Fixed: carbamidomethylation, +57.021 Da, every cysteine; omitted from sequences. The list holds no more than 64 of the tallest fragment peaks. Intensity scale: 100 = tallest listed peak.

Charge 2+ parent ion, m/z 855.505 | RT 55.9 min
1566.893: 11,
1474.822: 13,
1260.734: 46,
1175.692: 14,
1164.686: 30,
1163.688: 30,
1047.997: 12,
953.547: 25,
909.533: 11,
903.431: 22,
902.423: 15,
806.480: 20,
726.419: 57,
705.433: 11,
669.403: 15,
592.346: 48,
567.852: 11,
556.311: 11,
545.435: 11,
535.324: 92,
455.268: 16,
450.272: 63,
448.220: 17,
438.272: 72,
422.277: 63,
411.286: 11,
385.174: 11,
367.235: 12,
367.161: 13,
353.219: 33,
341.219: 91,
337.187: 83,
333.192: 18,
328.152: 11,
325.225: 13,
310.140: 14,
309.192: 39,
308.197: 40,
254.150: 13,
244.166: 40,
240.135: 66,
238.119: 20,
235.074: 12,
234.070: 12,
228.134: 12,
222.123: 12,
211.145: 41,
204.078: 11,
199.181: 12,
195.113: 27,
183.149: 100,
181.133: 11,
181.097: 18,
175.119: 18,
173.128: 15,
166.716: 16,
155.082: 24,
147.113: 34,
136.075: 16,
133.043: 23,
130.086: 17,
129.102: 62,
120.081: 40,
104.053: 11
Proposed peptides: {"[Gln->pyro-Glu]-QKPLPPLFTLGPPPPK": "firm"}
Modified residues: cyclisation to pyroglutamate on the N-terminus | Molecular formula: C85H132N18O19 | Explained intensity: 70% | Source protein: FYN-binding protein 1 (FYB1, O15117) | Location: 344-359 | Taxon: Homo sapiens | Precursor neutral mass: 1708.995 Da
Ions assigned:
1566.893: 11 (?),
1474.822: 13 (?),
1260.734: 46 (y12),
1175.692: 14 (b11),
1164.686: 30 (y11 isotope),
1163.688: 30 (y11),
1047.997: 12 (?),
953.547: 25 (y9),
909.533: 11 (?),
903.431: 22 (?),
902.423: 15 (?),
806.480: 20 (y8),
726.419: 57 (?),
705.433: 11 (y7),
669.403: 15 (internal-PPLFTL),
592.346: 48 (y6),
567.852: 11 (?),
556.311: 11 (internal-PPLFT),
545.435: 11 (?),
535.324: 92 (y5),
455.268: 16 (internal-PPLF),
450.272: 63 (b4),
448.220: 17 (?),
438.272: 72 (y4),
422.277: 63 (a4),
411.286: 11 (?),
385.174: 11 (?),
367.235: 12 (?),
367.161: 13 (?),
353.219: 33 (?),
341.219: 91 (y3),
337.187: 83 (b3),
333.192: 18 (?),
328.152: 11 (?),
325.225: 13 (?),
310.140: 14 (?),
309.192: 39 (a3),
308.197: 40 (internal-PLP),
254.150: 13 (?),
244.166: 40 (y2),
240.135: 66 (b2),
238.119: 20 (?),
235.074: 12 (?),
234.070: 12 (?),
228.134: 12 (?),
222.123: 12 (b2-H2O),
211.145: 41 (internal-PL),
204.078: 11 (?),
199.181: 12 (?),
195.113: 27 (internal-PP),
183.149: 100 (internal-PL-CO),
181.133: 11 (?),
181.097: 18 (?),
175.119: 18 (?),
173.128: 15 (?),
166.716: 16 (?),
155.082: 24 (internal-GP),
147.113: 34 (y1),
136.075: 16 (?),
133.043: 23 (?),
130.086: 17 (y1-NH3),
129.102: 62 (y1-H2O),
120.081: 40 (Imm-F),
104.053: 11 (?)

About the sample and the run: Sample species: Homo sapiens. Sample conditions: clinical group: histologically normal; time: adult; material: platelets; extract: basic reversed-phase peptide fractionation; method: basic reversed-phase fractionation, LTQ Orbitrap Velos; fraction: 04. Proteins were subjected to digestion with trypsin. Peptides were fragmented with HCD.